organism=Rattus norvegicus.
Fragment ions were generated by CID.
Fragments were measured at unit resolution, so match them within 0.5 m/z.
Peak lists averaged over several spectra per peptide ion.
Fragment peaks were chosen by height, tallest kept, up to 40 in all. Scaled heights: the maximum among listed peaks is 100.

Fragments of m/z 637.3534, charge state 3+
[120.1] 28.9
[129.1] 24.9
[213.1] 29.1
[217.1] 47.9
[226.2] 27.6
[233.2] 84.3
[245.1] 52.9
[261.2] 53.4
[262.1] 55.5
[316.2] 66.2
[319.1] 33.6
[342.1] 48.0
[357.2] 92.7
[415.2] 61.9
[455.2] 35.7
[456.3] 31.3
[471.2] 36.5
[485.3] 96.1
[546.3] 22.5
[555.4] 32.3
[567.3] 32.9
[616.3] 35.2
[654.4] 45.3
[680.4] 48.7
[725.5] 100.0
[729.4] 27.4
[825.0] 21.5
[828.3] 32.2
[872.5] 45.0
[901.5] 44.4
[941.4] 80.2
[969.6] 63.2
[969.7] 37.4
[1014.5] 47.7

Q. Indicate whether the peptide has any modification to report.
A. Yes. Present: carbamidomethylation on C2.

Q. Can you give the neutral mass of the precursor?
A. Multiplying (m/z − 1.00728) by 3 gives a neutral mass of 1909.038 Da.

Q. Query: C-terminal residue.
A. Lysine, K.

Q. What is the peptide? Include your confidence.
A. TC[+57.0215]PKPDELPFAVVVPLK - 99%

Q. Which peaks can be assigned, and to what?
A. 120.1: imm. F, 129.1: y1-18, 262.1: b2, 357.2: y3, 456.3: y4, 471.2: b8(2+), 485.3: y9(2+), 555.4: y5, 567.3: b5-17, 654.4: y6, 725.5: y7, 825.0: y15(2+), 828.3: b7, 872.5: y8, 941.4: b8, 969.6: y9

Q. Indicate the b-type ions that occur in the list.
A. b2, b7 and b8.

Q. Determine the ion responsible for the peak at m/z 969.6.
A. Ion y9 is the peak at m/z 969.6: the last 9 residues (PFAVVVPLK), charge 1+.